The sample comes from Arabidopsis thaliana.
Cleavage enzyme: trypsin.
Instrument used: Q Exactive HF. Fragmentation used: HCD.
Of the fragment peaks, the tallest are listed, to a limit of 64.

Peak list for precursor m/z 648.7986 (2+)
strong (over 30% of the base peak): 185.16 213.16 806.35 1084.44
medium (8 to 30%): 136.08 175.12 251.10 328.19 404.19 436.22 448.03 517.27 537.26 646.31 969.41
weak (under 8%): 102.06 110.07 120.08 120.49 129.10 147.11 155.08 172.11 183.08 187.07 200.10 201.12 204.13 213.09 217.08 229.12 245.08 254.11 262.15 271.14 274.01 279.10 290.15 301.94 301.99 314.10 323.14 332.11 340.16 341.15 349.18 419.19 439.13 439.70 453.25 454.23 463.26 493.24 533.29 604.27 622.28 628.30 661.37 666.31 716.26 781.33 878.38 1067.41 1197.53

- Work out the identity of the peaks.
  102.06: imm E
136.08: imm Y
175.12: y1
185.16: a2
201.12: internal ID-CO
213.16: b2
229.12: internal ID
251.10: internal DY-CO
279.10: internal DY
290.15: y2
328.19: b3
404.19: y3
439.13: internal DYC[Carbamidomethyl]
517.27: y4
628.30: y5-H2O
646.31: y5
806.35: y6
969.41: y7
1067.41: y8-NH3
1084.44: y8
1197.53: y9

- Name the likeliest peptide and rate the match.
  VIDYC[Carbamidomethyl]ELNDR
Posterior probability: 99%

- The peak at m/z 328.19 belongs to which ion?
  It is b3 at m/z 328.19: the first 3 residues (VID), charge 1+.

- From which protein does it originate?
  Binding protein (A0MEQ1), residues 58 to 67 (shared; other genes: 4).